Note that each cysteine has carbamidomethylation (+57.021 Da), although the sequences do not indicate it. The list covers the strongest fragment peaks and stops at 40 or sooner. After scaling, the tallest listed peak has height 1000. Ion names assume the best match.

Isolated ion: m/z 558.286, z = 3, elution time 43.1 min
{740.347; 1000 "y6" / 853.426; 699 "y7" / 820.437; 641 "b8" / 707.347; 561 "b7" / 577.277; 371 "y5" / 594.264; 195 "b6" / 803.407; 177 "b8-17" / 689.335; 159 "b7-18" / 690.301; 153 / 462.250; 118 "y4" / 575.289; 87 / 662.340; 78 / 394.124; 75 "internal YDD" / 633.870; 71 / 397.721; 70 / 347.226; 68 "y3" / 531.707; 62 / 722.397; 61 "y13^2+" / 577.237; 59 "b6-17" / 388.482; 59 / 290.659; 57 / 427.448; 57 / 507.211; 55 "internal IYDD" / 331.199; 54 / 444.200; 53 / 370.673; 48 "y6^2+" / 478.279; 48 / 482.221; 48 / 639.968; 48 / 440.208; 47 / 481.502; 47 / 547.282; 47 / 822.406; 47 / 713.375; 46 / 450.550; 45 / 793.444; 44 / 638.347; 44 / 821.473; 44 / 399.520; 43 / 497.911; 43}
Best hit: DNGLHGLIIYDDLSK
Confidence: confident
Elemental formula: C74H117N19O25
Theoretical neutral mass: 1671.8468 Da
Matched intensity: 75%
Protein's organism: Caulobacter vibrioides
Residues the ladder does not order: D1-N2, G3-G6, L13-K15

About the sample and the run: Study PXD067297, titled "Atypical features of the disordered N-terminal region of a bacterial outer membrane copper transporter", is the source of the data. The origin of the sample is Caulobacter vibrioides NA1000. Sample conditions: strain: NA1000; medium: PYE. enzyme=trypsin. Mass spectrometer: timsTOF Pro.